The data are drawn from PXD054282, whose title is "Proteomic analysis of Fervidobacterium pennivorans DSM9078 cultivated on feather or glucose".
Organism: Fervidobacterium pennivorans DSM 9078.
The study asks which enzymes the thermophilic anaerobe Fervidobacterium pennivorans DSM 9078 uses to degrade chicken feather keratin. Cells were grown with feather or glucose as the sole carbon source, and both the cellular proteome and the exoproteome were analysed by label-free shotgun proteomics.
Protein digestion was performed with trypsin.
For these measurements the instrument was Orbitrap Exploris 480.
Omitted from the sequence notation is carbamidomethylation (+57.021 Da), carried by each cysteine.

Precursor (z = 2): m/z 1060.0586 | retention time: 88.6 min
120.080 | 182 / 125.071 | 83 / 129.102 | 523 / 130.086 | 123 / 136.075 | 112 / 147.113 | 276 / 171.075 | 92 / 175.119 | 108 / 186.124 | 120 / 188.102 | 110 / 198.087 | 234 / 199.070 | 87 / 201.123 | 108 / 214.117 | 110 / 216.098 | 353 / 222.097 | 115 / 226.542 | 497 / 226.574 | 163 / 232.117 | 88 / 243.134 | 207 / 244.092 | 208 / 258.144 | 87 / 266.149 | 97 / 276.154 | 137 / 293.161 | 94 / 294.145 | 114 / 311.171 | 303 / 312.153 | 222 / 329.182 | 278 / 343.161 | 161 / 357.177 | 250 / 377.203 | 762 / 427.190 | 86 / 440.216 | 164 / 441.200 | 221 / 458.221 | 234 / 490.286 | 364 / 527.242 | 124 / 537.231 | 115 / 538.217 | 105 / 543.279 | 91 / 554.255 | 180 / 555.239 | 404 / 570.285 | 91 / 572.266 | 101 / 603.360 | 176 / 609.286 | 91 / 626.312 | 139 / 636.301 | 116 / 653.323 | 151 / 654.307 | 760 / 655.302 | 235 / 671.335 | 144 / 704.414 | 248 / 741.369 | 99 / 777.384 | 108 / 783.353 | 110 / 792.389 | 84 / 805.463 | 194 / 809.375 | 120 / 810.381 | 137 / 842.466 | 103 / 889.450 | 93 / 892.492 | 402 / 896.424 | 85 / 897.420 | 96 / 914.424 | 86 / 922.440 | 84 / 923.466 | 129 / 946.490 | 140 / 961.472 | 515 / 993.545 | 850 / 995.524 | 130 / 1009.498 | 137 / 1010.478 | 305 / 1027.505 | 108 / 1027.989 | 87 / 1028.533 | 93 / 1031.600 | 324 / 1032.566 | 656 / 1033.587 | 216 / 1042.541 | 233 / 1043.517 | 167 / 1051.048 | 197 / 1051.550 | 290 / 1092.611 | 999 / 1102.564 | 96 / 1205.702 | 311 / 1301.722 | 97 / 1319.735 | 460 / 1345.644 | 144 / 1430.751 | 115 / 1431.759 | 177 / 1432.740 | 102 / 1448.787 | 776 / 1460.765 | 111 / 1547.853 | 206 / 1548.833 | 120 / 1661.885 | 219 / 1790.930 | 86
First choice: QSLENVENIVTSTTLITEK
Reliability: 0.99
Mods: none; Molecular formula: C90H155N23O35; Protein match: Methyl-accepting transducer domain-containing protein (Ferpe_1331, H9UD15); Organism: Fervidobacterium pennivorans; Neutral mass: 2118.103 Da
Fragment assignments:
| m/z | ion |
|---|---|
| 129.102 | y1-H2O |
| 130.086 | y1-NH3 |
| 147.113 | y1 |
| 186.124 | int. NV-CO |
| 188.102 | a2 |
| 198.087 | b2-H2O |
| 199.070 | b2-NH3 |
| 201.123 | int. SL |
| 214.117 | int. NV |
| 216.098 | b2 |
| 243.134 | int. LE |
| 244.092 | int. EN |
| 258.144 | y2-H2O |
| 276.154 | y2 |
| 311.171 | b3-H2O |
| 312.153 | b3-NH3 |
| 329.182 | b3 |
| 343.161 | int. ENV |
| 357.177 | int. LEN |
| 377.203 | y3 |
| 440.216 | b4-H2O |
| 441.200 | b4-NH3 |
| 458.221 | b4 |
| 490.286 | y4 |
| 554.255 | b5-H2O |
| 555.239 | b5-NH3 |
| 572.266 | b5 |
| 653.323 | b6-H2O |
| 654.307 | b6-NH3 |
| 671.335 | b6 |
| 704.414 | y6 |
| 783.353 | b7-NH3 |
| 805.463 | y7 |
| 892.492 | y8 |
| 914.424 | b8 |
| 993.545 | y9 |
| 1009.498 | b9-H2O |
| 1010.478 | b9-NH3 |
| 1027.505 | b9 |
| 1051.048 | parent-H2O²⁺ |
| 1051.550 | parent-NH3²⁺ |
| 1092.611 | y10 |
| 1205.702 | y11 |
| 1301.722 | y12-H2O |
| 1319.735 | y12 |
| 1430.751 | y13-H2O |
| 1431.759 | y13-NH3 |
| 1448.787 | y13 |
| 1547.853 | y14 |
| 1661.885 | y15 |
| 1790.930 | y16 |